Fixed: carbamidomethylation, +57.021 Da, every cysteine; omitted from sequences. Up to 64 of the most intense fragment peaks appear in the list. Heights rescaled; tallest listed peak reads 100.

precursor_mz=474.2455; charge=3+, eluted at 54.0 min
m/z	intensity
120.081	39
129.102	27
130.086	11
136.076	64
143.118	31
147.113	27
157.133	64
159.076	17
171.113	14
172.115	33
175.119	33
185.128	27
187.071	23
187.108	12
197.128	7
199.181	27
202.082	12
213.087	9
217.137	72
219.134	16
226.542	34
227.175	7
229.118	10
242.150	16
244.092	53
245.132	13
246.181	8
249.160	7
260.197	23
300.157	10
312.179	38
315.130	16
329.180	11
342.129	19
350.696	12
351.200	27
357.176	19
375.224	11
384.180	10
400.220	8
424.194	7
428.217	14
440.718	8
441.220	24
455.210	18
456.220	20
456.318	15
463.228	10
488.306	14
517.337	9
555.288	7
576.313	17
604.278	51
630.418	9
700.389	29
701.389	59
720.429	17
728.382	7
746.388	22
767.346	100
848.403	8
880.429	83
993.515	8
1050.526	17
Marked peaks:
136.08	imm. Y
157.13	a2
175.12	y1
185.13	b2
242.15	internal AGL
244.09	internal DAG
300.16	b3
312.18	y2
315.13	internal ADAG
357.18	internal DAGL
384.18	y5(2+)
400.22	a5
424.19	y3-NH3
428.22	b5
440.72	y6(2+)
441.22	y3
604.28	y4
767.35	y5
880.43	y6
993.52	y7
1050.53	y8
Peptide: LADAGLLYYEHR, 99%
PTMs: none | Chemical formula: C65H97N17O19 | Matched intensity: 45% | Bond coverage: 10 of 11 | Protein match: Manganese transport regulator (Ferpe_0372, H9UAG9) | Residues whose order the peaks leave open: L1-A2
Another precursor seems to contribute: NKGYIVEEIDLK/3 at m/z 474.26, with y1 147.11, y2 260.20, y3 375.22, b4 463.23, y4 488.31, b5 576.31, y6 746.39

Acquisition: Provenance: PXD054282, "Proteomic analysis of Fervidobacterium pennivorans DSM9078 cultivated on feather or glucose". Sample species: Fervidobacterium pennivorans DSM 9078. Conditions of this sample: strain: DSM 9078; genome: CP003260. The peptides come from proteins digested with trypsin. Instrument | Orbitrap Exploris 480.